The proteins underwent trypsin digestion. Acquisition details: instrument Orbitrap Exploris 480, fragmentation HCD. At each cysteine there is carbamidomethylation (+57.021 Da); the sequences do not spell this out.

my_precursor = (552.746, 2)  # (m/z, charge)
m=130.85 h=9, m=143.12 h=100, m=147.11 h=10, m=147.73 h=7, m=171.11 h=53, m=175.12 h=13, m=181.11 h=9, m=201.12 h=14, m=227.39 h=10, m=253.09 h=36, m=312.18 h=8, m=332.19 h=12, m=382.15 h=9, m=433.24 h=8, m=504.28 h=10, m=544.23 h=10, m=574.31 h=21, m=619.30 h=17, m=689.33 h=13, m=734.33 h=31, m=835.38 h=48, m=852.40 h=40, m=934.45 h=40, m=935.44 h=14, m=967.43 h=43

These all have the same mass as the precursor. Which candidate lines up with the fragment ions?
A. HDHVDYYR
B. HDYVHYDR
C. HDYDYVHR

HDYDYVHR, labeled C. Matching b and y ions: 4 for A, 5 for B and 7 for C.

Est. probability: 99%
Peak identities: 835.38 y6-NH3 | 967.43 y7 | 852.40 y6 | 253.09 b2 | 574.31 y4 | 175.12 y1 | 689.33 y5 | 544.23 parent-NH3 2+ | 312.18 y2